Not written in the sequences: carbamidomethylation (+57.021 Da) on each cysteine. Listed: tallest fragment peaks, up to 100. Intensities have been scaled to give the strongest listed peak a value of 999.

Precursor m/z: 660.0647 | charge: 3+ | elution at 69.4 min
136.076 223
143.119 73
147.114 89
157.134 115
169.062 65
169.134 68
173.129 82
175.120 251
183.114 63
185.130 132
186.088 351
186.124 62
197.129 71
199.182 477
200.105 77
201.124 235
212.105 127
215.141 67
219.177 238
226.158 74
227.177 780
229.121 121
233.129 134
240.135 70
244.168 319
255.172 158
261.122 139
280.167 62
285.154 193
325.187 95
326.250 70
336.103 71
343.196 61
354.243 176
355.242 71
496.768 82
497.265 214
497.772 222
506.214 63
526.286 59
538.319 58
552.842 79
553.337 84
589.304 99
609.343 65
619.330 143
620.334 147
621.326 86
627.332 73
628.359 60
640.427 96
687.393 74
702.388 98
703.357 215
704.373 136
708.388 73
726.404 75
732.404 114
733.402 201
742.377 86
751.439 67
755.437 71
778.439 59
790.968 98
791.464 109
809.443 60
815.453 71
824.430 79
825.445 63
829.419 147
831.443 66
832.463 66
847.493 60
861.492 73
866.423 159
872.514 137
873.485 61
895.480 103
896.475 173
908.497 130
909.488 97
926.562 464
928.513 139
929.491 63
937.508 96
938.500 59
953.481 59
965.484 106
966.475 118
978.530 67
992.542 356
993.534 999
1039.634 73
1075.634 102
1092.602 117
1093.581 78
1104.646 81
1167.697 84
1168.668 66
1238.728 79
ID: ANVIASALAQIPQKVLWR (90%)
Molecular formula: C91H152N26O23 | Theoretical neutral mass: 1977.1524 Da | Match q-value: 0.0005 | Source protein: UDP-glucuronosyltransferase 2B7 (UGT2B7, P16662) | Protein positions: 321-338 | Protein's organism: Homo sapiens | Observed mass: 1977.172 Da | Residues whose order the peaks leave open: A1-N2, S6-L8, P12-W17
Identified fragments: 169.062 b(2)-NH3; 175.120 y(1); 186.088 b(2); 285.154 b(3); 609.343 b(7)-H2O; 755.437 y(13)++; 790.968 y(14)++; 791.464 y(14)++ isotope; 847.493 y(15)++; 926.562 y(7); 1039.634 y(8); 1167.697 y(9); 1238.728 y(10)

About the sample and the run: Derived from Homo sapiens. Experimental condition: material: kidney biopsy, formalin-fixed paraffin-embedded; clinical group: focal segmental glomerulosclerosis (children). The protein sample was treated with trypsin for digestion. MS2 spectra: HCD, acquired on Q Exactive HF.